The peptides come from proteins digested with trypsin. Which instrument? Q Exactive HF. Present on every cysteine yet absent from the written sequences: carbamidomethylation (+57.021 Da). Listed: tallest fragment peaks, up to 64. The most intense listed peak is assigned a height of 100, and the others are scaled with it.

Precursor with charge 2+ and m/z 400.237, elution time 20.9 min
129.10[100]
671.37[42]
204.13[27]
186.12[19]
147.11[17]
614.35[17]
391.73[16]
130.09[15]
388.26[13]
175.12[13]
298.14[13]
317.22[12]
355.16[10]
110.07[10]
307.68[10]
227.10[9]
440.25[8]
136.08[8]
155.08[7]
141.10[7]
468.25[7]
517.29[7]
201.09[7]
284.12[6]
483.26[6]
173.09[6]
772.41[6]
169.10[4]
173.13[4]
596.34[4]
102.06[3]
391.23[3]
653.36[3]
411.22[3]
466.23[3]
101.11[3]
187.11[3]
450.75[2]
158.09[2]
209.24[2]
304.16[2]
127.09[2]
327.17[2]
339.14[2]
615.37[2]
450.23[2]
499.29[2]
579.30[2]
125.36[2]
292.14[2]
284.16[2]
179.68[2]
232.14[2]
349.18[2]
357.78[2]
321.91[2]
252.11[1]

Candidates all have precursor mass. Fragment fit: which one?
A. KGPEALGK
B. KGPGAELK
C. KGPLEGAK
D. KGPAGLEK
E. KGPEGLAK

A, which is KGPEALGK. b and y ions matched: 12 for A, 7 for B, 7 for C, 7 for D and 8 for E.

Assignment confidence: high, 99%
Marked peaks:
ion	m/z
y1-H2O	129.10
y7	671.37
y2	204.13
b2	186.12
y1	147.11
y6	614.35
prec-NH3++	391.73
y1-NH3	130.09
y4	388.26
internal-PEA	298.14
y3	317.22
internal-GPEA	355.16
y6++	307.68
internal-PE	227.10
internal-GP	155.08
internal-PEALG	468.25
y5	517.29
internal-EA	201.09
internal-GPE	284.12
b5	483.26
internal-EA-CO	173.09
b2-NH3	169.10
b6	596.34
imm. E	102.06
b7	653.36
internal-PEAL	411.22
b5-NH3	466.23
a1	101.11
y2-NH3	187.11
internal-GP-CO	127.09
y5-H2O	499.29